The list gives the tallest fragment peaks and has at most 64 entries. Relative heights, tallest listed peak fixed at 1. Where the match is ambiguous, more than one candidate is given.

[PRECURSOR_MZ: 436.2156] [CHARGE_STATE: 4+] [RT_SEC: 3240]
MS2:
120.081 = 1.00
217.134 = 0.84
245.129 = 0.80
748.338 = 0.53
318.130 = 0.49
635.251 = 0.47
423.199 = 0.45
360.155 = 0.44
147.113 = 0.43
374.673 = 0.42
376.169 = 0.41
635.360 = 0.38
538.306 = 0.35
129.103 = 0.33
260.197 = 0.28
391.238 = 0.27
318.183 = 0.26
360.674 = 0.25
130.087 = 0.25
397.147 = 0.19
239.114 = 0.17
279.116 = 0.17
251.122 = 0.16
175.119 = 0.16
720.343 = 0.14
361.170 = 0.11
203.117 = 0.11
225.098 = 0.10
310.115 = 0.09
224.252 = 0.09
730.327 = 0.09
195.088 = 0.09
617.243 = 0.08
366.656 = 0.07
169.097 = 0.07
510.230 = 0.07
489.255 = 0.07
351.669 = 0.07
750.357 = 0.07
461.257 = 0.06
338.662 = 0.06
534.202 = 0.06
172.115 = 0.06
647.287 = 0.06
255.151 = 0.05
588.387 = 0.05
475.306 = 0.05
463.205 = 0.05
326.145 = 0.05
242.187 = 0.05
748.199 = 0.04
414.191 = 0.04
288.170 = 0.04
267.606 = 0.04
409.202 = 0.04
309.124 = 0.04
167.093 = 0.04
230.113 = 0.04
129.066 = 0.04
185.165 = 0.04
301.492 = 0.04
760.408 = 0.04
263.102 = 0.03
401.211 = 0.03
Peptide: THSHGDLPFDPFMIK 99%
Elemental formula: C80H116N20O22S
Bonds covered: 11 of 14
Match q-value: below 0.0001
Source protein: DUF6421 family protein (OGH68_04270, A0ABY6I411)
Position in protein: 256-270
Species: Streptomyces peucetius
Observed mass: 1740.833 Da
Interpreted peaks: 120.081 imm F, 217.134 internal PF-CO, 245.129 internal PF, 748.338 b(7), 318.130 b(6)++, 635.251 b(6), 423.199 b(8)++, 360.155 internal PFD, 147.113 y(1), 374.673 b(7)++, 376.169 internal PFM, 635.360 y(5), 538.306 y(4), 129.103 y(1)-H2O, 260.197 y(2), 391.238 y(3), 318.183 y(5)++, 130.087 y(1)-NH3, 397.147 internal SHGD, 239.114 b(2), 279.116 internal FM, 251.122 internal FM-CO, 720.343 a(7), 225.098 internal HS, 310.115 internal HGD, 730.327 b(7)-H2O, 195.088 internal HG, 617.243 b(6)-H2O, 489.255 internal PFMI, 463.205 b(4), 326.145 b(3), 242.187 y(2)-H2O, 414.191 b(8)-H2O++, 309.124 b(6)-H2O++, 167.093 internal HG-CO, 263.102 internal FD

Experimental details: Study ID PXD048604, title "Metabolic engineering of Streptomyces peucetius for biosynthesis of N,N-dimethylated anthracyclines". The sample material stems from Streptomyces peucetius subsp. caesius. Protease for the digest: trypsin. Precursors were fragmented using HCD; instrument: Q Exactive HF.